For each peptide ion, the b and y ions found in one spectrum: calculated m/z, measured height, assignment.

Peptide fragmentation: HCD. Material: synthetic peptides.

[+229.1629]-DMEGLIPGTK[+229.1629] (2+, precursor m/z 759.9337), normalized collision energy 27
(345.197; 13) b1
(376.276; 8) y1
(476.238; 6) b2
(477.323; 2) y2
(534.345; 3) y3
(605.280; 14) b3
(631.398; 100) y4
(662.302; 8) b4
(744.482; 13) y5
(775.386; 35) b5
(857.566; 2) y6
(888.470; 48) b6
(914.587; 7) y7
(1043.630; 3) y8
(1143.592; 1) b9
(1174.670; 2) y9

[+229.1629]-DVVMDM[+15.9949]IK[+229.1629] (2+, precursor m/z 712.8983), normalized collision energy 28
(345.197; 58) b1
(376.276; 52) y1
(444.266; 52) b2
(489.360; 14) y2
(543.334; 58) b3
(636.395; 55) y3
(674.374; 31) b4
(751.422; 15) y4
(789.401; 100) b5
(882.463; 22) y5
(936.437; 9) b6
(981.531; 18) y6
(1049.521; 8) b7
(1080.599; 14) y7

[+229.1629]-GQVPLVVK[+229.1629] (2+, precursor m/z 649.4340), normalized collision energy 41
(287.192; 21) b1
(376.276; 51) y1
(415.250; 100) b2
(475.344; 31) y2
(514.319; 58) b3
(574.413; 17) y3
(611.371; 5) b4
(687.497; 6) y4
(724.456; 23) b5
(784.549; 75) y5
(823.524; 18) b6
(883.618; 7) y6
(922.592; 7) b7

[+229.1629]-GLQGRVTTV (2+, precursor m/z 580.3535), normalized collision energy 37
(118.086; 7) y1
(219.134; 59) y2
(287.192; 31) b1
(320.182; 10) y3
(371.232; 100) b5^2
(400.276; 59) b2
(420.766; 14) b6^2
(471.290; 38) b7^2
(521.814; 48) b8^2
(528.334; 72) b3
(585.356; 21) b4
(632.373; 24) y6
(760.431; 21) y7
(873.515; 14) y8

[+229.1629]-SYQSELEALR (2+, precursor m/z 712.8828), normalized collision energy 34
(175.119; 100) y1
(317.202; 40) b1
(359.240; 80) y3
(480.266; 20) b2
(601.367; 40) y5
(608.324; 40) b3
(695.356; 20) b4
(817.441; 20) y7
(824.399; 80) b5
(937.483; 20) b6
(1066.525; 60) b7
(1108.563; 20) y9
(1137.562; 40) b8
(1250.647; 20) b9

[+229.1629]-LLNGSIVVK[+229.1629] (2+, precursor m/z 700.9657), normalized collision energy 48
(343.254; 100) b1
(344.252; 10) y4^2
(376.276; 63) y1
(456.338; 29) b2
(475.344; 38) y2
(570.381; 20) b3
(574.413; 17) y3
(627.403; 20) b4
(687.497; 5) y4
(714.435; 45) b5
(774.529; 3) y5
(827.519; 16) b6
(831.550; 4) y6
(926.587; 8) b7
(945.593; 3) y7
(1025.656; 2) b8

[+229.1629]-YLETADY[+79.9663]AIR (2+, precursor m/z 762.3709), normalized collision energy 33
(175.119; 83) y1
(288.203; 7) y2
(359.240; 5) y3
(393.234; 73) b1
(506.318; 38) b2
(602.270; 99) y4
(635.360; 46) b3
(717.297; 11) y5
(736.408; 25) b4
(788.334; 15) y6
(807.445; 18) b5
(889.382; 41) y7
(922.472; 100) b6
(1018.424; 11) y8
(1131.508; 40) y9
(1165.502; 19) b7
(1236.539; 33) b8
(1349.623; 30) b9